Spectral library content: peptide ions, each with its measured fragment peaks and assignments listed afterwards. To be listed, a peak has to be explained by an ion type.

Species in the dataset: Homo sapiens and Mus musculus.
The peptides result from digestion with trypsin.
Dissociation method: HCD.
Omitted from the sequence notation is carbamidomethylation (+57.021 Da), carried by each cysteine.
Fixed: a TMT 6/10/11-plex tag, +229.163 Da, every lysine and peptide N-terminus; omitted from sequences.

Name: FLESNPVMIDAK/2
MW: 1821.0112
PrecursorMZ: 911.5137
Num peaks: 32
169.133 4 internal PV-CO
197.128 6 internal PV
230.170 100 whole tag
311.171 3 internal NPV
328.169 5 internal PVM
349.244 17 a1
376.275 28 y1
377.238 41 b1
447.312 77 y2
462.328 7 a2
490.322 25 b2
562.339 24 y3
591.370 11 a3
619.365 32 b3
675.424 14 y4
678.396 3 a4
706.396 17 b4
792.442 14 a5
802.426 6 b5-H2O
806.462 20 y5
820.439 35 b5
903.000 5 precursor-NH3++
905.530 4 y6
917.489 8 b6
1002.582 21 y7
1016.554 14 b7
1017.562 14 b7 13C
1147.597 5 b8
1203.653 6 y9
1204.654 8 y9 13C
1332.708 3 y10
1333.702 5 y10 13C
Assignment confidence: 0.99

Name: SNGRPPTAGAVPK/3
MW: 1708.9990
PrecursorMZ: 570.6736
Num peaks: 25
230.170 53 whole tag
237.167 8 y2++
278.149 6 internal PPT-H2O
296.160 5 internal PPT
322.687 11 b4++
362.700 16 b5-NH3++
376.275 20 y1
431.243 6 b2
473.328 100 y2
488.264 13 b3
495.255 5 internal PPTAGA
525.779 6 b9-NH3++
533.825 14 y9++
564.668 5 precursor-H2O+++
572.396 10 y3
619.345 14 b11++
627.340 41 b4-NH3
644.364 8 b4
700.452 12 y5
771.486 6 y6
1066.638 7 y9
1110.614 6 a10
1138.608 7 b10
1209.681 29 a11
1237.678 12 b11
Assignment confidence: 0.99